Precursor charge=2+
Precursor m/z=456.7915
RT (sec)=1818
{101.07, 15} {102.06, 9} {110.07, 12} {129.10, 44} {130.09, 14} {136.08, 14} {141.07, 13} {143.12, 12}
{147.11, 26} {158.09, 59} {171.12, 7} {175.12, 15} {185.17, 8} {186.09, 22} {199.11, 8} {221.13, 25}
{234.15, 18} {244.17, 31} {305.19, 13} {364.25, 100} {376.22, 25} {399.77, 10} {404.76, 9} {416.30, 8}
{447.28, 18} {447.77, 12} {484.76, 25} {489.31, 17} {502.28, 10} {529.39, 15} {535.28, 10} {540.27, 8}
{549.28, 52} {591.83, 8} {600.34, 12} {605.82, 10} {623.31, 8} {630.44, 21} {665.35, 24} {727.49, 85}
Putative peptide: NAPTLLKR - near certain, 99%
PTMs: none; Formula: C40H73N13O11; Monoisotopic mass: 911.5553 Da; Bonds covered: 6 of 7; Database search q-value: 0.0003; Taxon: Carnobacterium maltaromaticum; Measured neutral mass: 911.568 Da
Peak identities:
175.12	y1
416.30	y3
529.39	y4
630.44	y5
727.49	y6
364.25	y6^2
399.77	y7^2
186.09	b2
158.09	a2

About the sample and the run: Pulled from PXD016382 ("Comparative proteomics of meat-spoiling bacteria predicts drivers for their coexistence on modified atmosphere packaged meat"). Sample conditions: material: bacterial cells; medium: meat simulation medium; time: exponential growth phase. Digestion enzyme: trypsin. Fragmentation by HCD; spectra measured on Q Exactive HF-X.